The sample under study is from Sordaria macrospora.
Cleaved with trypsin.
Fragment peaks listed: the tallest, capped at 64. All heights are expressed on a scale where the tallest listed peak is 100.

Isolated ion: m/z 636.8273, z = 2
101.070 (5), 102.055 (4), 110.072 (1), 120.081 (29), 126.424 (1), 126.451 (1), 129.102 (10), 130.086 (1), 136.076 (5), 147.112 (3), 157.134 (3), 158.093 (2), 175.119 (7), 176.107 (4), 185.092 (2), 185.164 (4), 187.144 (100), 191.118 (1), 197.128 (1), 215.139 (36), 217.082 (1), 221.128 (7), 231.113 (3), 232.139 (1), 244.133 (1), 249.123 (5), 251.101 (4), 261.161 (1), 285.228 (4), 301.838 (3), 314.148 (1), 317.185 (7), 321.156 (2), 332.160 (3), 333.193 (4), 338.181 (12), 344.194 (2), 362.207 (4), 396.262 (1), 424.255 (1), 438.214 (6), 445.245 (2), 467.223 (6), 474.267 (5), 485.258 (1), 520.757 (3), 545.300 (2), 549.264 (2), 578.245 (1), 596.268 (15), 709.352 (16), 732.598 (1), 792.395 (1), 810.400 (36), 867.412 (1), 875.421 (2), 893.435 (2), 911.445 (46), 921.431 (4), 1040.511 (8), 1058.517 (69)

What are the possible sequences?
TLFTTLEEYR, very strong, 99%

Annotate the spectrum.
102.055 is imm(E), 120.081 is imm(F), 136.076 is imm(Y), 158.093 is y1-NH3, 175.119 is y1, 187.144 is a2, 197.128 is b2-H2O, 215.139 is b2, 221.128 is internal FT-CO, 231.113 is internal FT-H2O, 249.123 is internal FT, 261.161 is internal LF, 321.156 is y2-NH3, 338.181 is y2, 344.194 is b3-H2O, 362.207 is b3, 445.245 is b4-H2O, 467.223 is y3, 520.757 is y8-H2O++, 596.268 is y4, 709.352 is y5, 792.395 is y6-H2O, 810.400 is y6, 893.435 is y7-H2O, 911.445 is y7, 1040.511 is y8-H2O, 1058.517 is y8

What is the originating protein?
FAD/NAD(P)-binding domain-containing protein (SMACR_05687, A0A8S8ZW16), residues 171 to 180.

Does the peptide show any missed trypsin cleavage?
The peptide contains none.

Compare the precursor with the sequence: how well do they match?
The calculated m/z is 636.8272, so the error is +0.2 ppm.

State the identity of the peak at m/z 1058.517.
The m/z 1058.517 peak is y8, meaning the last 8 residues (FTTLEEYR), charge 1+.